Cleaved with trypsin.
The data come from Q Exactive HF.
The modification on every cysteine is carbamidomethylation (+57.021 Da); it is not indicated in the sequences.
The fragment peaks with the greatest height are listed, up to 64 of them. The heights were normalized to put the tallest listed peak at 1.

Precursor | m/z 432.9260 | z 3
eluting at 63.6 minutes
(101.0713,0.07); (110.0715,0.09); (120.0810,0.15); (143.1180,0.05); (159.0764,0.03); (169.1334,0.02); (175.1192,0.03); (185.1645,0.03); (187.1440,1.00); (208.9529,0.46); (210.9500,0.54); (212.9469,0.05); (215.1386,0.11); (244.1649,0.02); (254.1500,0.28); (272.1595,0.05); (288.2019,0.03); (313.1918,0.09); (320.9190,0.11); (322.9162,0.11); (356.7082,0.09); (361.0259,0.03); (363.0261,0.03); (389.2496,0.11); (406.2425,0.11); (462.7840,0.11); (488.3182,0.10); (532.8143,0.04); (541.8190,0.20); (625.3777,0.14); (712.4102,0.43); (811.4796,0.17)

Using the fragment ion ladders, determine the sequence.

Precursor m/z 432.9260, charge 3+, neutral mass 1295.756 Da.

Stepping through the y ions from the C-terminus, beginning from water plus a proton (19.018):
y1 175.1192: +156.1014 = R
y2 288.2019: +113.0827 = L/I
y3 389.2496: +101.0477 = T
y4 488.3182: +99.0686 = V
y5 625.3777: +137.0595 = H
y6 712.4102: +87.0325 = S
y7 811.4796: +99.0694 = V
Difference between MH+ and the last y ion: 485.28 = unidentified residues

b-ion ladder, read starting at the N-terminus, from a single proton (1.007):
b2 215.1386: +214.1313 = a gap, perhaps L/I + T
b3 272.1595: +57.0209 = G

Given the precursor mass, the b ion at 272.1595 and the y ion at 811.4796 break bonds that are 214.13 apart: a gap, perhaps L/I + T

That gives [gap 214.1313]G[gap 214.13]VSHVTLR; these steps do not settle the rest. L is written for L/I.

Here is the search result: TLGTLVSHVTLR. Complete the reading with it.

TL accounts for the 214.1313 gap (calc. 214.132).
TL accounts for the 214.13 gap (calc. 214.132).
The whole peptide comes to 1295.756 Da, against 1295.756 measured.

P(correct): 0.99
Interpreted peaks:
- 175.1192: y1
- 288.2019: y2
- 389.2496: y3
- 488.3182: y4
- 625.3777: y5
- 313.1918: y5²⁺
- 712.4102: y6
- 356.7082: y6²⁺
- 811.4796: y7
- 406.2425: y7²⁺
- 462.7840: y8²⁺
- 541.8190: y10²⁺
- 215.1386: b2
- 272.1595: b3
- 532.8143: y10-H2O²⁺
- 254.1500: b3-H2O
- 187.1440: a2
- 244.1649: a3
- 159.0764: GT internal
- 110.0715: immonium H